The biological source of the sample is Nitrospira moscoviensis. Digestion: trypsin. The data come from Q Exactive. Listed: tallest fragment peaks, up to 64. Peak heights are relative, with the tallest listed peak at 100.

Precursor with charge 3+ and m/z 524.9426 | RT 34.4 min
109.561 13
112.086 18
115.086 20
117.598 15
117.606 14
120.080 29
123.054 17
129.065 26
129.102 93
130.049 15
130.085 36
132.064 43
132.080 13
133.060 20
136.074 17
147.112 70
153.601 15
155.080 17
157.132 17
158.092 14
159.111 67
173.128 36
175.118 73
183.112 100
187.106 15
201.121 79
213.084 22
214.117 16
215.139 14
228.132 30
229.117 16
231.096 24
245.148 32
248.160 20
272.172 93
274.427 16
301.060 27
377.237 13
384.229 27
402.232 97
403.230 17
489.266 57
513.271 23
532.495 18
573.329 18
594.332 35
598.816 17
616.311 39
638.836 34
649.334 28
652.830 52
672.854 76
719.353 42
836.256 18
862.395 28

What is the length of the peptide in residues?
It contains 14 residues.

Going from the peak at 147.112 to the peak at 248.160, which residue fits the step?
Taking the difference yields 101.048, in agreement with threonine (T), residue mass 101.048.

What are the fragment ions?
147.11  y1
248.16  y2
402.23  y4
489.27  y5
719.35  y7
616.31  y11++
672.85  y12++
229.12  b2
129.10  y1-H2O
130.09  y1-NH3
594.33  b5-H2O
201.12  a2
513.27  int NRLE
112.09  immonium R-NH3

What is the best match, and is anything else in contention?
EVLNRLETESPGTK
How sure: confident, 99%
Alternative assignments: none

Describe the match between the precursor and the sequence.
The expected m/z is 524.9458, making the error -6.1 ppm.